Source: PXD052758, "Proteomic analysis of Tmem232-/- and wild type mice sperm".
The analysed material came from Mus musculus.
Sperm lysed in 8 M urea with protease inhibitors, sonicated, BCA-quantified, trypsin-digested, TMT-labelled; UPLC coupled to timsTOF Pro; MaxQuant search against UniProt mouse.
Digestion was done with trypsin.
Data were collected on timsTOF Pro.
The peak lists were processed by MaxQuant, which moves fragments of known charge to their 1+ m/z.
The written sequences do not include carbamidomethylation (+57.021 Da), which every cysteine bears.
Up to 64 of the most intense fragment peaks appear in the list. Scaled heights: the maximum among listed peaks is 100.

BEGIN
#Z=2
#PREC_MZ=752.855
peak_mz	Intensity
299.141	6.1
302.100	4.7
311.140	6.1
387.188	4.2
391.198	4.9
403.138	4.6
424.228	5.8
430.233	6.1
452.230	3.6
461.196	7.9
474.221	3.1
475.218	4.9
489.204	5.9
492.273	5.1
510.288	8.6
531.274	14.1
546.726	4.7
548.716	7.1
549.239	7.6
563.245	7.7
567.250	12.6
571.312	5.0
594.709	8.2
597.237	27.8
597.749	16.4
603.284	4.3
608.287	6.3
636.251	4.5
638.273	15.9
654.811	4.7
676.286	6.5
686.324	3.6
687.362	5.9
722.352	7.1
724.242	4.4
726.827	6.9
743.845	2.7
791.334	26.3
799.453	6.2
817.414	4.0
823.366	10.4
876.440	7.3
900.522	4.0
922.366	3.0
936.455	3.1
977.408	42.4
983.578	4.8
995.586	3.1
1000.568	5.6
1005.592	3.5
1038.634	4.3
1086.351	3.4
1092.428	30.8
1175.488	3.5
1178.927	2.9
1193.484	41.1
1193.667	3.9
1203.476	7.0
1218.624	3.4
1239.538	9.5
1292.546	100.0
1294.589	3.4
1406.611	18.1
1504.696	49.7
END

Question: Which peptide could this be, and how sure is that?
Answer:
1. VIVTDGESHDNYR - almost certain

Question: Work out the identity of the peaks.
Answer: internal DGE (302.100), y3 (452.230), y8++ (489.204), b5-H2O (510.288), y9++ (546.726), y4-H2O (549.239), y4 (567.250), y10++ (597.237), y11-NH3++ (638.273), prec-H2O++ (743.845), y6 (791.334), y8 (977.408), y9 (1092.428), y10-H2O (1175.488), y10 (1193.484), y11 (1292.546), prec (1504.696)

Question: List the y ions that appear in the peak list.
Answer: y3, y4, y6, y8, y9, y10 and y11.

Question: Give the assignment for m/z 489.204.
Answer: Ion y8++ is the peak at m/z 489.204: the last 8 residues (GESHDNYR), charge 2+.

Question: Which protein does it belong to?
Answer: Integrin alpha-1 (Itga1, Q3V3R4), residues 277 to 289.

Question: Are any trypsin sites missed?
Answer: No missed sites.